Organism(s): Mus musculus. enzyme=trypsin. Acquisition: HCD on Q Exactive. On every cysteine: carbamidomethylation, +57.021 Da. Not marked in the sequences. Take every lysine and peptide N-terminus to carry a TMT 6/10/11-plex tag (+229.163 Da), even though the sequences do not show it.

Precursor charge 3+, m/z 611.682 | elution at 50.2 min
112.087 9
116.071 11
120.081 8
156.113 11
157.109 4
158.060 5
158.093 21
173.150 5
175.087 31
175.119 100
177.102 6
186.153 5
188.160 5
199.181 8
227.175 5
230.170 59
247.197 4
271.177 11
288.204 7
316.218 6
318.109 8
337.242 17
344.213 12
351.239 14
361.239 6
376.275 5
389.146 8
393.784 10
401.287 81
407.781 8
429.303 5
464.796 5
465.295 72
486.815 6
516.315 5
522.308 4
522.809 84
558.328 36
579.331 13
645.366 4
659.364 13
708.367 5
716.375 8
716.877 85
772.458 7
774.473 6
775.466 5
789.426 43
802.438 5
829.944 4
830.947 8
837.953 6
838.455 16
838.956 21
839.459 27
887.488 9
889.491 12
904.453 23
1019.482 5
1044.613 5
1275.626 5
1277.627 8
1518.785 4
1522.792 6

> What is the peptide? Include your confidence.
NKLDDAW(ox)DLLR
Probability correct: 90%

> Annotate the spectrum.
imm(R-NH3) 112.087; y1-H2O 157.109; y1-NH3 158.093; y1 175.119; int LL-CO 199.181; int LL 227.175; cleaved tag 230.170; y2-NH3 271.177; y2 288.204; a1 316.218; int W(ox)D 318.109; b1 344.213; b2++ 351.239; int DAW(ox) 389.146; y3 401.287; b3++ 407.781; b4++ 465.295; y4 516.315; b5++ 522.809; b6++ 558.328; b7++ 659.364; b8-NH3++ 708.367; b8++ 716.877; y6 789.426; y7 904.453; y8 1019.482; b5 1044.613

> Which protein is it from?
Laminin subunit alpha-2 (Lama2, Q60675), residues 1777 to 1787.

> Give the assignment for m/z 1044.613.
mz=1044.613; ion=b5; description=the first 5 residues (NKLDD), charge 1+

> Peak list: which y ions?
y1, y2, y3, y4, y6, y7 and y8.

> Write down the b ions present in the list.
b1, b2, b3, b4, b5, b6, b7 and b8.